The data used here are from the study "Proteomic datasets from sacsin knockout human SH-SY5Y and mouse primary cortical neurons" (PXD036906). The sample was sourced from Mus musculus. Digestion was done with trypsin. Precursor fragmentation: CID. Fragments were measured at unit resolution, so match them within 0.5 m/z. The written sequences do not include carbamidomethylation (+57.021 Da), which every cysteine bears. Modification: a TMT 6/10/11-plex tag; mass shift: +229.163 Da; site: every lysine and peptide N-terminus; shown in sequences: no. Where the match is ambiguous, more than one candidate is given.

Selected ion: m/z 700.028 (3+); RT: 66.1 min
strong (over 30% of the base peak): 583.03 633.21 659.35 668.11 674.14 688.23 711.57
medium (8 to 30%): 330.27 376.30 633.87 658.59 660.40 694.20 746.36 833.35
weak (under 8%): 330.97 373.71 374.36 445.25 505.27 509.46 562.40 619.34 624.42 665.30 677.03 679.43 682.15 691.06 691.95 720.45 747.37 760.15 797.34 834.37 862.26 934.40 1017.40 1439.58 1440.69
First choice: AVDTSGEQFTSSPGEK - 99%
Formula: C84[13C]8H146N20[15N]2O33; Calculated monoisotopic mass: 2097.0632 Da; Intensity explained: 67%; Cleavages seen: 8 of 15; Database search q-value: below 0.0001; Source protein: Protein O-glucosyltransferase 2 (Poglut2, Q9JHP7); Location: 54-69; Order not shown by the fragments: A1-Q8
Marked peaks: 376.30 (y(1)), 505.27 (y(2)), 562.40 (y(3)), 659.35 (y(4)), 330.27 (y(4)^2), 746.36 (y(5)), 373.71 (y(5)^2), 833.35 (y(6)), 934.40 (y(7)), 1017.40 (b(8)), 509.46 (b(8)^2), 583.03 (b(9)^2), 633.21 (b(10)^2), 677.03 (b(11)^2), 1439.58 (b(12)), 720.45 (b(12)^2), 797.34 (b(14)^2), 624.42 (b(10)-18^2), 668.11 (b(11)-18^2), 711.57 (b(12)-18^2), 694.20 (p-18^3), 660.40 (y(4)+i), 747.37 (y(5)+i), 834.37 (y(6)+i), 1440.69 (b(12)+i)